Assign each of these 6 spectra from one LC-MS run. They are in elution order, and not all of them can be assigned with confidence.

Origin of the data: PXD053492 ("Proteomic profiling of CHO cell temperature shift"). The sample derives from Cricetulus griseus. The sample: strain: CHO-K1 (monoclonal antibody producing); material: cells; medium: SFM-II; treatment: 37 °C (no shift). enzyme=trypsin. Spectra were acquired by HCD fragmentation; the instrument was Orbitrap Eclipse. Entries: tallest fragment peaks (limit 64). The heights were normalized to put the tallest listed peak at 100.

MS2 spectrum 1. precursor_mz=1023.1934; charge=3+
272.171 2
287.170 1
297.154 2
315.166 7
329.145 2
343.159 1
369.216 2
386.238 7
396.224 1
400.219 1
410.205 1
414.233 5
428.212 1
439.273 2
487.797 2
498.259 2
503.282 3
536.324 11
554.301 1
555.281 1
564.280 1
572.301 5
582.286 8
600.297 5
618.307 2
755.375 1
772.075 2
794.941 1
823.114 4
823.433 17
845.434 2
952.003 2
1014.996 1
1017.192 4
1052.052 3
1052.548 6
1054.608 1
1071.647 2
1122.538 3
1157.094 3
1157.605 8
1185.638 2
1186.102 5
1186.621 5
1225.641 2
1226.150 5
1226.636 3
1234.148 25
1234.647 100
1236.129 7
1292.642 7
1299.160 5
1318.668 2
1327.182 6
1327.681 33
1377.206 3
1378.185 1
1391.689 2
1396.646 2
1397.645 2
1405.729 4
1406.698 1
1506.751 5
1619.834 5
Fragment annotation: 272.171: y2; 287.170: a4; 297.154: b4-H2O; 315.166: b4; 343.159: int GVGE; 386.238: a5; 396.224: b5-H2O; 414.233: b5; 439.273: y8^2; 487.797: y9^2; 536.324: y10^2; 572.301: a7; 582.286: b7-H2O; 600.297: b7; 794.941: y15^2; 952.003: y19^2; 1017.192: p-H2O^3; 1052.548: y22^2; 1054.608: y10-NH3; 1071.647: y10; 1157.605: y24^2; 1186.102: y25^2; 1225.641: y26-H2O^2; 1226.150: y26-NH3^2; 1234.647: y26^2; 1299.160: y27^2; 1318.668: y28-H2O^2; 1327.681: y28^2; 1377.206: y29^2; 1405.729: y30^2
Candidate: SGLGVGEPGPLGGSGAGESQ(deam)MGLPPPPAALRPR
Reliability: 80%
Alternative assignments: other (20%)
Neutral mass: 3066.558 Da

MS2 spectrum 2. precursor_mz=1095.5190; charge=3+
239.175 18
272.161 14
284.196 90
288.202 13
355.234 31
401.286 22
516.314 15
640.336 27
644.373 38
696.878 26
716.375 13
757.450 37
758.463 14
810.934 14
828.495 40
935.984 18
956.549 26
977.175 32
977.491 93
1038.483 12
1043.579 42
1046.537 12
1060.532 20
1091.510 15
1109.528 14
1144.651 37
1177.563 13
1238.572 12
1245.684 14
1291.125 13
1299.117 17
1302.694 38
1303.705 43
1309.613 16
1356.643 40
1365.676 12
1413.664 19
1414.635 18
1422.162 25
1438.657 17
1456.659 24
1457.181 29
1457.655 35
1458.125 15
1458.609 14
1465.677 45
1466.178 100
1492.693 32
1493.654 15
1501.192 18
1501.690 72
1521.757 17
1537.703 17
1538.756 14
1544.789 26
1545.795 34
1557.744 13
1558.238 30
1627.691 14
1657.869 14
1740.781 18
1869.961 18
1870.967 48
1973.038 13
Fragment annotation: 272.161: int LAS; 284.196: b3; 288.202: y2; 355.234: b4; 401.286: y3; 516.314: y4; 644.373: y5; 716.375: y13^2; 757.450: y6; 828.495: y7; 935.984: y18^2; 956.549: y8; 977.491: y19-H2O^2; 1043.579: y9; 1046.537: y20-NH3^2; 1144.651: y10; 1177.563: y22^2; 1245.684: y11; 1299.117: y24^2; 1302.694: y12; 1303.705: y12 13C; 1356.643: y25^2; 1413.664: y26-NH3^2; 1414.635: b13; 1422.162: y26^2; 1456.659: y27-H2O^2; 1457.181: y27-NH3^2; 1465.677: y27^2; 1466.178: y27^2 13C; 1492.693: y28-NH3^2; 1493.654: b14-H2O; 1501.192: y28^2; 1545.795: y15; 1557.744: y29^2; 1558.238: y29^2 13C; 1870.967: y18
Candidate: AVLASMDNENMHTPDIGGQ(deam)GTTSQAIQDIIR
Reliability: 55%
Alternative assignments: AVLASMDNEN(deam)MHTPDIGGQGTTSQAIQDIIR (25%); AVLASMDN(deam)ENMHTPDIGGQGTTSQAIQDIIR (5%)
Neutral mass: 3283.535 Da

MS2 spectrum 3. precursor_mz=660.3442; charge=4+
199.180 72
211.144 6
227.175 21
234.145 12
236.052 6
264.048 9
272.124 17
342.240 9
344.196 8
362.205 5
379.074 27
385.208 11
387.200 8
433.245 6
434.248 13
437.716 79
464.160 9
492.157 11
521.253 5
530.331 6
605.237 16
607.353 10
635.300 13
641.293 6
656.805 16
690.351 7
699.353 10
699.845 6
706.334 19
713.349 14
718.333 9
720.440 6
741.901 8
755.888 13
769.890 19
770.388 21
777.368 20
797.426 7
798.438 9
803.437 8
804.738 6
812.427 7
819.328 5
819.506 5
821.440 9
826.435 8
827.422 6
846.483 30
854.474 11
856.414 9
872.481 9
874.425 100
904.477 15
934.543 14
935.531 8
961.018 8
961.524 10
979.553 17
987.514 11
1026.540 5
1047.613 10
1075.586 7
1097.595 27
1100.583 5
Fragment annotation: none made
Candidate: no peptide assigned
Neutral mass: 2637.348 Da

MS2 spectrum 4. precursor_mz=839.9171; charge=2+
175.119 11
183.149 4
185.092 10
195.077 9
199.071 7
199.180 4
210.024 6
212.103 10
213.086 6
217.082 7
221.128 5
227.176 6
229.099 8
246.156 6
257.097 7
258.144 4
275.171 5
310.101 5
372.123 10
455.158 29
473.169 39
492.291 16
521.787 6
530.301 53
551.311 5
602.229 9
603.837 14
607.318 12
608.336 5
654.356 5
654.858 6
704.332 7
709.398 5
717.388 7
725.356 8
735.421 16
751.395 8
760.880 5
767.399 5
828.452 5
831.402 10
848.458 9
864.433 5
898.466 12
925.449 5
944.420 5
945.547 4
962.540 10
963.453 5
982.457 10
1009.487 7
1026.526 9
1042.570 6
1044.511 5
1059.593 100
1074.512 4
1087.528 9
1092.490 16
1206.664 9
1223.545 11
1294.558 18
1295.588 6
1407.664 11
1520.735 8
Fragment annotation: 175.119: y1; 199.071: int DT-H2O; 212.103: int PN; 217.082: int DT; 229.099: a2; 246.156: y2; 257.097: b2; 372.123: b3; 455.158: b4-H2O; 473.169: b4; 492.291: y4; 521.787: y9-NH3^2; 530.301: y9^2; 602.229: b5-H2O; 603.837: y10^2; 607.318: y5; 654.356: y11^2; 654.858: y11^2 13C; 735.421: y6; 831.402: p-NH3^2; 944.420: b8; 962.540: y8; 1042.570: y9-NH3; 1059.593: y9; 1206.664: y10
Candidate: C(pyrocam)LDTFPNLKDFVAR
Reliability: 75%
Alternative assignments: other (25%)
Neutral mass: 1677.820 Da

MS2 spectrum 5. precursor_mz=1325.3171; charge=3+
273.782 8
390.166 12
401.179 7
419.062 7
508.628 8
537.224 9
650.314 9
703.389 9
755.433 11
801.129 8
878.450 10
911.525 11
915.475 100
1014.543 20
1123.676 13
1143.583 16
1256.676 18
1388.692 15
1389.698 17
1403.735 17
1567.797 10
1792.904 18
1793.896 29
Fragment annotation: 390.166: int EYP; 650.314: int PEYFL; 703.389: y6; 755.433: b8; 911.525: b10; 915.475: y8; 1014.543: y9; 1123.676: b12; 1143.583: y10; 1256.676: y11; 1403.735: y12; 1792.904: y15; 1793.896: y15 13C
Candidate: TGLAGLEIGVLVNN(deam)VGMSYEYPEYFLEVPDLDNTIK
Reliability: 40%
Alternative assignments: TGLAGLEIGVLVN(deam)NVGMSYEYPEYFLEVPDLDNTIK (35%); TGLAGLEIGVLVNNVGMSYEYPEYFLEVPDLDNTIK as its M+1 isotope (15%)
Neutral mass: 3972.929 Da

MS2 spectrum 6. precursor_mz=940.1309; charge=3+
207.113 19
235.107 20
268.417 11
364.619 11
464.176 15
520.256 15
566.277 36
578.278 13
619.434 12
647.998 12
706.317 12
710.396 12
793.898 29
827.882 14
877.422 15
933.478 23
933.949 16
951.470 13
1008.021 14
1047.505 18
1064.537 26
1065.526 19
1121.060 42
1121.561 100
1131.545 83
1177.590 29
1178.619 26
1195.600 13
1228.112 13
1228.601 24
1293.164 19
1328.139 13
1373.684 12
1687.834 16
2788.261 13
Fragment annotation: 207.113: a2; 235.107: b2; 520.256: y4; 566.277: y11^2; 578.278: b5; 706.317: y6; 1047.505: y21^2; 1121.060: y22^2; 1121.561: y22^2 13C; 1131.545: y11; 1177.590: y23^2; 1228.112: y24^2; 1328.139: y26^2; 1687.834: b16
Candidate: YAETLFDILVAGGMLAPGGTLADDVMR plus a sodium ion in place of a proton (+21.982 Da), site not determined
Reliability: 40%
Alternative assignments: other (60%)
Neutral mass: 2817.371 Da